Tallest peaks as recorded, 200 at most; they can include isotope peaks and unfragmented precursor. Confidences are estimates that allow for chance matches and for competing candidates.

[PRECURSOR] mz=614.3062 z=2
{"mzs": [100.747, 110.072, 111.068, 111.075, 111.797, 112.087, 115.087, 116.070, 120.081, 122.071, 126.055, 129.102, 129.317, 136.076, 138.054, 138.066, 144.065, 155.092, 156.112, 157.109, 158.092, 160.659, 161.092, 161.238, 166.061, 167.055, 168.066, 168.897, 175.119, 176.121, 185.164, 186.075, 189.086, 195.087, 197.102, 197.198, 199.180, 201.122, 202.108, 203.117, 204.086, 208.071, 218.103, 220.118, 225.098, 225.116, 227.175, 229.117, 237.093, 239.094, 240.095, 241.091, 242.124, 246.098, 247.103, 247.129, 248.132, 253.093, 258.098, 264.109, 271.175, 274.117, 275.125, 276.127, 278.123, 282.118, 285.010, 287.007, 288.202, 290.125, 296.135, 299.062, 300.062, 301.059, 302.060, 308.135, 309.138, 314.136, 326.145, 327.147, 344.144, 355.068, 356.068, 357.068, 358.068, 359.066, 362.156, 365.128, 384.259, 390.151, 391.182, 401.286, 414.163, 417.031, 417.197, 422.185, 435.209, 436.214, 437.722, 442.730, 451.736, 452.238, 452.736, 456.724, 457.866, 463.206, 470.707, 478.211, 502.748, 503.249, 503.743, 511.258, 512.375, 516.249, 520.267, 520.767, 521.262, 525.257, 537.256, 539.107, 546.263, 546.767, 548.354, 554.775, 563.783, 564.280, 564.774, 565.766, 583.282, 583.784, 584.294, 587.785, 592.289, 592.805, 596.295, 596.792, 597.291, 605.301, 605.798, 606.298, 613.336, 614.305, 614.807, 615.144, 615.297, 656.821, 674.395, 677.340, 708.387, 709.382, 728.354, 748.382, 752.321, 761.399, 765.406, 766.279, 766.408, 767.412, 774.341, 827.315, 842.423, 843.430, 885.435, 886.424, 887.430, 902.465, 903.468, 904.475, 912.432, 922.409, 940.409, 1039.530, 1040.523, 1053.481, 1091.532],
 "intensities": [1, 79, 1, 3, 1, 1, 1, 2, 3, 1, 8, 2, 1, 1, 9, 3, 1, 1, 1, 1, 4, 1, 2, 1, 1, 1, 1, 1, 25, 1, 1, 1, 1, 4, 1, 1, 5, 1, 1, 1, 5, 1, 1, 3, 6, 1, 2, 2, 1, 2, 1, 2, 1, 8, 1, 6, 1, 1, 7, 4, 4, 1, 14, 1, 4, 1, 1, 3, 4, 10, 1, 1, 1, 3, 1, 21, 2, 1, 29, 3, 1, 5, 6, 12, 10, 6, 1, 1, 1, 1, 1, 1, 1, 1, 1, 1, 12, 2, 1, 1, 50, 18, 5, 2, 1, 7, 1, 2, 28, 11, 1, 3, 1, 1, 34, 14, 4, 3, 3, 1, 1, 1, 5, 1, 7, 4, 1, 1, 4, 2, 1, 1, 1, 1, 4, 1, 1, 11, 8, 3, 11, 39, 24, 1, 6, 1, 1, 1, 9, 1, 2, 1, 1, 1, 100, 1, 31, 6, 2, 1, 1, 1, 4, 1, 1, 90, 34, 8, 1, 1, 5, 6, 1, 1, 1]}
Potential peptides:
* TSHHGC[+57.0215]FLLR	high
Mods: carbamidomethylation on C6
Chemical formula: C53H82N18O14S
Theoretical neutral mass: 1226.5979 Da
Protein match: Fascin-3 (FSCN3, Q9NQT6)
Protein positions: 89-98
Taxon: Homo sapiens
Neutral mass: 1226.598 Da
Explained peaks:
175.119,y1
288.202,y2
401.286,y3
548.354,y4
708.387,y5
765.406,y6
902.465,y7
451.736,y7++
1039.530,y8
520.267,y8++
563.783,y9++
189.086,b2
326.145,b3
463.206,b4
827.315,b7
414.163,b7++
940.409,b8
470.707,b8++
1053.481,b9
157.109,y1-H2O
158.092,y1-NH3
271.175,y2-NH3
384.259,y3-NH3
748.382,y6-NH3
885.435,y7-NH3
554.775,y9-H2O++
308.135,b3-H2O
161.092,a2
435.209,a4
605.301,parent-H2O++
614.305,parent++
195.087,internal-HG
197.102,internal-SH-CO
199.180,internal-LL-CO
225.098,internal-SH
227.175,internal-LL
247.129,internal-HH-CO
275.125,internal-HH
344.144,internal-SHH-H2O
362.156,internal-SHH
365.128,internal-GC[+57.0215]F
478.211,internal-GC[+57.0215]FL
110.072,immonium H
112.087,immonium R-NH3
120.081,immonium F
111.075,immonium H 13C
176.121,y1 13C
248.132,internal-HH-CO 13C
276.127,internal-HH 13C
309.138,b3-H2O 13C
327.147,b3 13C
436.214,a4 13C
452.238,y7++ 13C
452.736,y7++ 13C2
520.767,y8++ 13C
564.280,y9++ 13C
605.798,parent-H2O++ 13C
606.298,parent-H2O++ 13C2
614.807,parent++ 13C
766.408,y6 13C
767.412,y6 13C2
903.468,y7 13C
904.475,y7 13C2

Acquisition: The sample is from Homo sapiens. Conditions of this sample: material: ejaculated spermatozoa. Digest: trypsin. Fragment ions were generated by HCD.